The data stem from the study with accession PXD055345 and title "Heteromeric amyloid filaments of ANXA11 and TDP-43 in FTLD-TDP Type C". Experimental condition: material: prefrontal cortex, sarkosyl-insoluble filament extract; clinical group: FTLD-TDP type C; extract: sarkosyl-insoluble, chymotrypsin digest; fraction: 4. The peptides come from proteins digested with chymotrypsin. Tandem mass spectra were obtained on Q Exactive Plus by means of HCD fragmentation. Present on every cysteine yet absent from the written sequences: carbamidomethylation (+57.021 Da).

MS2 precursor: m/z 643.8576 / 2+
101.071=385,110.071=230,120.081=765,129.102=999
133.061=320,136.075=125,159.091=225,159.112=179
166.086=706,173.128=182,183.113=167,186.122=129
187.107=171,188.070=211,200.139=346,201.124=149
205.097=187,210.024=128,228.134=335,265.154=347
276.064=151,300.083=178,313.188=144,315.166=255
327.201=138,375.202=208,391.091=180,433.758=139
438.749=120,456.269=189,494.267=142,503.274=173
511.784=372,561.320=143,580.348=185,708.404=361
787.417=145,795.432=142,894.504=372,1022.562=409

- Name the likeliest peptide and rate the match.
  PSKGPLQSVQVF, high

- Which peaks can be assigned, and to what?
  - F immonium, 120.081
- y1+, 166.086
- b10+, 1022.562
- Q immonium, 101.071
- b10++, 511.784
- b9+, 894.504
- b7+, 708.404
- y2+, 265.154
- internal VQ-CO, 200.139
- internal VQ, 228.134
- internal QSV, 315.166
- y3-H2O+, 375.202
- b6+, 580.348
- internal SV-CO, 159.112
- b10-NH3++, 503.274
- internal SV, 187.107
- b3+, 313.188
- b11++, 561.320
- b8+, 795.432
- internal VQV, 327.201
- internal KG, 186.122
- b9-H2O++, 438.749

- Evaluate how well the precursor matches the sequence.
  The theoretical value, m/z 643.8588, yields a relative error of -1.9 ppm.

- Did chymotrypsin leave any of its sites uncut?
  Uncut after L6; total 1.

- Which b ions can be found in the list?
  b3, b6, b7, b8, b9, b10 and b11.